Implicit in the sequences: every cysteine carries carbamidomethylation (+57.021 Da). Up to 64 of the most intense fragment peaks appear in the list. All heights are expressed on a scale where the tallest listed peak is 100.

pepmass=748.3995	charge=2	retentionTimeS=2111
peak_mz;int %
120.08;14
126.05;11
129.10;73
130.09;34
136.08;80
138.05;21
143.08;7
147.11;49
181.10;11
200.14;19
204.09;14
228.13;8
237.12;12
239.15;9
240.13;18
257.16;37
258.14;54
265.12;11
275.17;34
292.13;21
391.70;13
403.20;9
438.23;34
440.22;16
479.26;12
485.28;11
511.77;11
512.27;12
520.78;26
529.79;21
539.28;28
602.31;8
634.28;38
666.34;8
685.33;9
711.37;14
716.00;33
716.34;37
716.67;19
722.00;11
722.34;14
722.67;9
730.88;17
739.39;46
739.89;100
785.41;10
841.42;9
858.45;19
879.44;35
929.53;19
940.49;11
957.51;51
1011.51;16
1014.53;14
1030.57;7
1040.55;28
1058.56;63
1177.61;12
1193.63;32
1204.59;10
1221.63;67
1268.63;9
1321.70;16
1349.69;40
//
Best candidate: QVTRPEFVTYQK
Match probability: 0.99
Share of listed intensity explained: 73%
Backbone bonds with an ion: 8 of 11
Order taken from the database: Q1-V2, T3-R4, P5-E6
Labelled peaks:
ion	m/z
precursor-NH3(2+)	739.89
immonium Y	136.08
y1-H2O	129.10
b10	1221.63
b9	1058.56
y2-NH3	258.14
b8	957.51
y1	147.11
precursor-H2O(2+)	739.39
b11	1349.69
y2-H2O	257.16
y2	275.17
y3	438.23
y1-NH3	130.09
a10	1193.63
y4	539.28
b9-H2O	1040.55
b9-H2O(2+)	520.78
b9(2+)	529.79
YQ internal	292.13
b7	858.45
a2	200.14
a8	929.53
y8	1011.51
immonium F	120.08
b6	711.37
TY-CO internal	237.12
b8(2+)	479.26
b8-NH3	940.49
b4	485.28
TY internal	265.12
b10-NH3	1204.59
y6	785.41
b7-NH3	841.42
b10-H2O(2+)	602.31
b2	228.13
b11-H2O(2+)	666.34
a9	1030.57

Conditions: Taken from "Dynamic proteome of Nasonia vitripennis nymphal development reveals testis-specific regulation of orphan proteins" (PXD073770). Biological source: Nasonia vitripennis. The digest was prepared with trypsin. What were the spectra measured on? Q Exactive HF.